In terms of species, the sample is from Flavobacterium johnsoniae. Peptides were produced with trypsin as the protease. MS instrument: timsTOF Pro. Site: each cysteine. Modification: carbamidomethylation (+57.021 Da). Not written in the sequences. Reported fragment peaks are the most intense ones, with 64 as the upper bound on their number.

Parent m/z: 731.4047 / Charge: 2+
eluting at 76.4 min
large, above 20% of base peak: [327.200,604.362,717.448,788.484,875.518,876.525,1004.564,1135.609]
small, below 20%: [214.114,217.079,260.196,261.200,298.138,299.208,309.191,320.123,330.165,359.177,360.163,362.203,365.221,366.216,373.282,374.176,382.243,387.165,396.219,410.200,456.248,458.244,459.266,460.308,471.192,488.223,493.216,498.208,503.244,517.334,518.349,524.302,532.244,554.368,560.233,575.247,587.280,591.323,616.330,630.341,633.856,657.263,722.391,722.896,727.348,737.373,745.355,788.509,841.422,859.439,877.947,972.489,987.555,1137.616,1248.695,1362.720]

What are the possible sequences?
VNLMESALSGSILK (99%)

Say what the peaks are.
y2 = 260.196 | y3 = 373.282 | y4 = 460.308 | y5 = 517.334 | y6 = 604.362 | y7 = 717.448 | y8 = 788.484 | y9 = 875.518 | y10 = 1004.564 | y11 = 1135.609 | y12 = 1248.695 | y13 = 1362.720 | b2 = 214.114 | b3 = 327.200 | b4 = 458.244 | b5 = 587.280 | b7 = 745.355 | y12-NH3++ = 616.330 | b3-H2O = 309.191 | b7-H2O = 727.348 | b8-NH3 = 841.422 | a3 = 299.208 | p-H2O++ = 722.391 | p-NH3++ = 722.896 | int(ES) = 217.079 | int(NLM) = 359.177 | int(LME) = 374.176 | y9 M+1 = 876.525

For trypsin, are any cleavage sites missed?
None were missed.

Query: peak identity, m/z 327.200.
For m/z 327.200, the assignment is b3: the first 3 residues (VNL), charge 1+.

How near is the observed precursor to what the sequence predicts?
Computed m/z 731.4027, giving +2.7 ppm error.

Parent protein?
Cytochrome c-type biogenesis protein CcsB (SAMN05444388_11031, A0A1M5SLW5), residues 665 to 678 (shared; other genes: 1).